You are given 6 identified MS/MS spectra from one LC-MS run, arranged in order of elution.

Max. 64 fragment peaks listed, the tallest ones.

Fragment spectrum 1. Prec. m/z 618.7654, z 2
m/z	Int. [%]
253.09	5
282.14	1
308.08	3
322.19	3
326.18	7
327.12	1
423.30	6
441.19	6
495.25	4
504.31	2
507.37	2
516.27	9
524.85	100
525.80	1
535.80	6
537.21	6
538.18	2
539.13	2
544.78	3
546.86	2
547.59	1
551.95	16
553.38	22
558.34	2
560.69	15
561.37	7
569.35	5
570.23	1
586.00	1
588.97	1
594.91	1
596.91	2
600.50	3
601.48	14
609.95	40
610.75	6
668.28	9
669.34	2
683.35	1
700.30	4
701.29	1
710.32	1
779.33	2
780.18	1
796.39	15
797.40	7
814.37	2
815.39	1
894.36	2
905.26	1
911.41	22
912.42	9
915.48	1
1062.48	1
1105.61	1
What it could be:
#1 MGHDQMNTFR, 0.99
Elemental formula: C50H77N17O16S2
Matched intensity: 68%
Order not fixed by the main ion series: none
Marked peaks: b3-H2O (308.08), y2 (322.19), b3 (326.18), y3 (423.30), b4 (441.19), y8++ (524.85), y4 (537.21), y4 isotope (538.18), y9++ (553.38), b5 (569.35), b5 isotope (570.23), p-H2O++ (609.95), y5 (668.28), y5 isotope (669.34), b6 (700.30), b6 isotope (701.29), y6 (796.39), y7 (911.41), y7 isotope (912.42), b9 (1062.48)

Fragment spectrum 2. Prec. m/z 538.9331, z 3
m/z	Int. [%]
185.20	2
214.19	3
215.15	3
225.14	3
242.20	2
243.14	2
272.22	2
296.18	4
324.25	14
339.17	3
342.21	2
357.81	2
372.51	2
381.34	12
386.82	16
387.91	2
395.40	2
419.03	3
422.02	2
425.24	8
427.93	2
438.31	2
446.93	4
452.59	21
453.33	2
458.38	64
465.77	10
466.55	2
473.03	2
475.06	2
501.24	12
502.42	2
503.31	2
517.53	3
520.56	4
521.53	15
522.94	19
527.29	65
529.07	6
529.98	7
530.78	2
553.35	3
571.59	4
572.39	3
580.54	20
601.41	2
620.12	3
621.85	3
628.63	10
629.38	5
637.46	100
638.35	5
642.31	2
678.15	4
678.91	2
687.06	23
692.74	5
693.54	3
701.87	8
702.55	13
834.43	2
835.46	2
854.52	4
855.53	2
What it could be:
#1 EIVNDNGTPLYHSR, 0.90
Elemental formula: C69H107N21O24
Matched intensity: 65%
Source protein: RNA editing associated helicase 2 (REH2, Q581T1)
Order not fixed by the main ion series: E1-I2, G7-T8, P9-L10, Y11-R14
Marked peaks: a2 (215.15), b2-H2O (225.14), b3-H2O (324.25), b3 (342.21), y3-H2O or y10-H2O+++ (381.34), y6++ (386.82), b4-H2O (438.31), y12+++ (458.38), y8++ (465.77), y9++ (522.94), b10++ (527.29), b5-H2O (553.35), y10++ (580.54), y11-H2O++ or y11-NH3++ (628.63), y11++ (637.46), y12++ (687.06)

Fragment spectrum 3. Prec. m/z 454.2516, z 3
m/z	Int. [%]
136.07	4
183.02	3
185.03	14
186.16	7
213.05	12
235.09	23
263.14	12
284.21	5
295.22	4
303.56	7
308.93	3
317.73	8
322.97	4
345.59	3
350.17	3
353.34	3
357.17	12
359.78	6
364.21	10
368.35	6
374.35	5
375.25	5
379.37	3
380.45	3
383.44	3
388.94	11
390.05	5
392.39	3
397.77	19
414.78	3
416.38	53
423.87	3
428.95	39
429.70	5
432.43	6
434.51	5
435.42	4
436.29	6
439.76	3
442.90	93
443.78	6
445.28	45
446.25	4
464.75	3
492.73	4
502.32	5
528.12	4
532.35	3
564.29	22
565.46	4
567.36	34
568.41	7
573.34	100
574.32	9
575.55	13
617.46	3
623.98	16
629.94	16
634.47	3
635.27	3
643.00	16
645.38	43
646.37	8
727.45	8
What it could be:
#1 NPSHVVC[Carbamidomethyl]PLPLK, 0.90
Elemental formula: C61H101N17O16S
Matched intensity: 23%
Source protein: RNA editing associated helicase 2 (REH2, Q581T1)
Order not fixed by the main ion series: S3-H4, P8-L9, P10-K12
Marked peaks: y3 (357.17), y6++ (364.21), b7-H2O++ (388.94), b7++ (397.77), y11+++ (416.38), b4 (436.29), y5 (567.36), y5 isotope (568.41), y10++ (575.55), y11++ (623.98), y6 (727.45)

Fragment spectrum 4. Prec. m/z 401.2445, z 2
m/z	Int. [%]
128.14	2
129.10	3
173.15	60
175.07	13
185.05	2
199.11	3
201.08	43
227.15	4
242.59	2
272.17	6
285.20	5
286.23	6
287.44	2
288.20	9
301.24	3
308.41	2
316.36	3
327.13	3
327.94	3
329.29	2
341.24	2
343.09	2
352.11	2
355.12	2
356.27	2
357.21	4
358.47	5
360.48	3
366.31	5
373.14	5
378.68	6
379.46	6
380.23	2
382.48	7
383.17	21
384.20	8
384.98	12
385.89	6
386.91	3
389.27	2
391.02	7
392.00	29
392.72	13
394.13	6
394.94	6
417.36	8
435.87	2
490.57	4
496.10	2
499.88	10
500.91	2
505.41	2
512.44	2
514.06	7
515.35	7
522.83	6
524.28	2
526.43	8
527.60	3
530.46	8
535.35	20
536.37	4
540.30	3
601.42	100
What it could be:
#1 TVALELR, 0.98
Elemental formula: C35H64N10O11
Matched intensity: 49%
Source protein: 3-hydroxyacyl-CoA dehydrogenase C-terminal domain-containing protein (Tb10.6k15.1930, Q38AB1)
Order not fixed by the main ion series: T1-V2
Marked peaks: a2 (173.15), y1 (175.07), b2 (201.08), b3 (272.17), y2 (288.20), p-H2O++ (392.00), y3 (417.36), y5 (601.42)

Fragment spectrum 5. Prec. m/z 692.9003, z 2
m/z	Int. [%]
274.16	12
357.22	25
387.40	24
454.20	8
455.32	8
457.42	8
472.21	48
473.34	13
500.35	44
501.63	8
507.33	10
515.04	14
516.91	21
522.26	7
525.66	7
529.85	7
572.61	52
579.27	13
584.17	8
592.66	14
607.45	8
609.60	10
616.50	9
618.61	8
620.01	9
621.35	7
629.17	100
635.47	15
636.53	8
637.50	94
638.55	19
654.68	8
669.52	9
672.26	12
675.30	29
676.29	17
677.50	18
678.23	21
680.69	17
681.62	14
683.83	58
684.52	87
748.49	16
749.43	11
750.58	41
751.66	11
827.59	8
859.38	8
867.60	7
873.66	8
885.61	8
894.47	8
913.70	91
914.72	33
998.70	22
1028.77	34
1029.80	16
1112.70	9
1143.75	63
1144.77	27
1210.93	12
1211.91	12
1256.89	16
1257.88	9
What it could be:
#1 KLDDYLHLIVR, 0.99
Elemental formula: C64H105N17O17
Matched intensity: 67%
Source protein: Large ribosomal subunit protein mL46 (Tb07.26A24.460, Q57X87)
Order not fixed by the main ion series: V10-R11
Marked peaks: y2 (274.16), b3 (357.22), y3 (387.40), b4-H2O (454.20), y7++ (457.42), b4 (472.21), b4 isotope (473.34), y4 (500.35), y8++ (515.04), y9++ (572.61), a5 (607.45), y10++ (629.17), b5 (635.47), b5 isotope (636.53), y5 (637.50), y5 isotope (638.55), p-H2O++ (683.83), b6 (748.49), y6 (750.58), y6 isotope (751.66), b7-H2O (867.60), b7 (885.61), y7 (913.70), y7 isotope (914.72), b8 (998.70), y8 (1028.77), y8 isotope (1029.80), y9 (1143.75), y9 isotope (1144.77), y10 (1256.89), y10 isotope (1257.88)

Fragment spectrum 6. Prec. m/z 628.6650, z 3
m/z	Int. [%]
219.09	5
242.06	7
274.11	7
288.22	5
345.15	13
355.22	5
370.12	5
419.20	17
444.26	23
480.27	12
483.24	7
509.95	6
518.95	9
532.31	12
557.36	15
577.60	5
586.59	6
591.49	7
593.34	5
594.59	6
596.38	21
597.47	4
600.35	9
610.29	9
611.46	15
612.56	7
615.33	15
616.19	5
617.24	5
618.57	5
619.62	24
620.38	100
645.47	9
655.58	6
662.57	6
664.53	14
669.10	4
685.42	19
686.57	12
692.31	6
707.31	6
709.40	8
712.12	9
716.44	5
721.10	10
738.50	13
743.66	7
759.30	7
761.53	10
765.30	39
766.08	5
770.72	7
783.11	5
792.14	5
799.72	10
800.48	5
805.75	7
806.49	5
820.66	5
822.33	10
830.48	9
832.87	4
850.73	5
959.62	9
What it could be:
#1 WTHFLTYSYGALVAVR, 0.99
Elemental formula: C91H130N22O22
Matched intensity: 24%
Source protein: AB hydrolase-1 domain-containing protein (Tb07.15M23.630, Q57Y49)
Order not fixed by the main ion series: W1-T2, H3-S8, G10-A11, V15-R16
Marked peaks: y2 (274.11), b2 (288.22), y3 (345.15), y4 (444.26), b8++ (518.95), y5 (557.36), y11++ or b9++ (600.35), y6-H2O (610.29), y6-NH3 (611.46), y6-NH3 isotope (612.56), b11++ (664.53), y7 (685.42), b12++ (721.10), b13-H2O++ (761.53)

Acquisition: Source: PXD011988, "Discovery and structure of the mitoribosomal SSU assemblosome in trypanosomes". Sampled organism(s): Trypanosoma brucei brucei TREU927. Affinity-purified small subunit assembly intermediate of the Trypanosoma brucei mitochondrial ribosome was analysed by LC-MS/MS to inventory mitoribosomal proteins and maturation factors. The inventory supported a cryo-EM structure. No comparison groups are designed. Recorded for this sample: strain: TREU927; material: affinity-purified mitoribosomal small subunit assembly intermediate. The digestion used trypsin. For these measurements the instrument was LTQ Orbitrap Elite. Fragment tolerance: 0.5 m/z.